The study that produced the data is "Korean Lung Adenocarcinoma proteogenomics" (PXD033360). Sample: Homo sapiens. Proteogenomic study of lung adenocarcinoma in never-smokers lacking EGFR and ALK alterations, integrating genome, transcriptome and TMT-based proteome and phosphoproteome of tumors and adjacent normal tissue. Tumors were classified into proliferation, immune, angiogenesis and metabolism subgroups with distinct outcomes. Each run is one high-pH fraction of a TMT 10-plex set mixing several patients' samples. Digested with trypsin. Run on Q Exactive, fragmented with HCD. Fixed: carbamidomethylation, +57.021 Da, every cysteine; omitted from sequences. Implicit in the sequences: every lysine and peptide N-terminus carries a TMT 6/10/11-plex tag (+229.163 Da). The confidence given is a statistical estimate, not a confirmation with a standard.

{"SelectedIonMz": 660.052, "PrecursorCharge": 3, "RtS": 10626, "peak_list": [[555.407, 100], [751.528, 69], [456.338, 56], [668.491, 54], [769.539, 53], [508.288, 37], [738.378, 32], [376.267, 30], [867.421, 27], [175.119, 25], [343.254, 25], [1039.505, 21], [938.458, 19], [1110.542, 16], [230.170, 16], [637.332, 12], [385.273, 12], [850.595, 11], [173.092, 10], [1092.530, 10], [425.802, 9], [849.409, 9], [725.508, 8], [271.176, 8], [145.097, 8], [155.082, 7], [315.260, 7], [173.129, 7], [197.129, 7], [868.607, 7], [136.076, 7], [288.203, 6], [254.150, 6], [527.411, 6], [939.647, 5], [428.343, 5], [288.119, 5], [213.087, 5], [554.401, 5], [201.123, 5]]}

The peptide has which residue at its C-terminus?
Arginine (R).

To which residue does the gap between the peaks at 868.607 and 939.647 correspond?
The gap equals 71.040 and corresponds to alanine (A), which has a residue mass of 71.037.

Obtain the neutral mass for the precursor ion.
It is 1977.134 Da, since (m/z − 1.00728) × 3 gives that value.

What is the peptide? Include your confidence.
LLVITVATAETEGYLR
Match confidence: near certain, 99%

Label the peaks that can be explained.
immonium Y 136.076, int(AT-CO) 145.097, int(AT-H2O) 155.082, int(AT) 173.092, int(TV-CO) 173.129, y1 175.119, int(TV) 201.123, cleaved tag 230.170, y2-NH3 271.176, int(TEG) 288.119, y2 288.203, a1 315.260, b1 343.254, a2 428.343, b2 456.338, y4 508.288, a3 527.411, b3 555.407, y5 637.332, b4 668.491, y6 738.378, b5-H2O 751.528, b5 769.539, y7-H2O 849.409, b6-H2O 850.595, y7 867.421, b6 868.607, y8 938.458, b7 939.647, y9 1039.505, y10-H2O 1092.530, y10 1110.542

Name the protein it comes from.
Multifunctional procollagen lysine hydroxylase and glycosyltransferase LH3 (PLOD3, O60568), residues 39 to 54.

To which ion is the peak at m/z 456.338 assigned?
At m/z 456.338: b2, corresponding to the first 2 residues (LL), charge 1+.

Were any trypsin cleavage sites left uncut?
None were missed.

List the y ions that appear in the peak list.
y1, y2, y4, y5, y6, y7, y8, y9 and y10.